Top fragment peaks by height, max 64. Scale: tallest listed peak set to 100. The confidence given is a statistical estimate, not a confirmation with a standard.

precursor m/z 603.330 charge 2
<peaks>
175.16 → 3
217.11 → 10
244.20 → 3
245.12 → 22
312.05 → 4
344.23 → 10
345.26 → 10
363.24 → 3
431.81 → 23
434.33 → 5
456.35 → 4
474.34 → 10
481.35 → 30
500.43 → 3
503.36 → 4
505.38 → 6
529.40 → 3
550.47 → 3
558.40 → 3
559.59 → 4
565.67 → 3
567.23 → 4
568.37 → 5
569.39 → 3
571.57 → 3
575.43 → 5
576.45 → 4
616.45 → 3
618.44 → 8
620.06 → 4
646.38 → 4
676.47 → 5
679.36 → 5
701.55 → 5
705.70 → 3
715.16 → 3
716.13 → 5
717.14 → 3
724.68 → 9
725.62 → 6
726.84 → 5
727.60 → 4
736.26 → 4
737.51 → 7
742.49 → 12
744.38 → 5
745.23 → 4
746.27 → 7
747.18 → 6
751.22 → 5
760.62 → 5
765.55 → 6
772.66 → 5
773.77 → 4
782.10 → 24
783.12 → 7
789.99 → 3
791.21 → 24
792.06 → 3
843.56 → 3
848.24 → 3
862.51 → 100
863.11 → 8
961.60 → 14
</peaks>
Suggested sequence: LMVPFLAAGMR
Estimated probability: 99%
Molecular formula: C55H92N14O12S2
Theoretical neutral mass: 1204.6461 Da
Cleavages seen: 8 of 10
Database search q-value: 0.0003
Order taken from the database: L1-M2, G9-M10
Annotated peaks:
862.51,y8
481.35,y9++
431.81,y8++
245.12,b2
961.60,y9
217.11,a2
344.23,b3
618.44,y6
505.38,y5
765.55,y7
701.55,b6
434.33,y4
772.66,b7
363.24,y3
175.16,y1
843.56,b8

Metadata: Digestion enzyme: trypsin. Expect fragment mass errors of up to 0.5 m/z.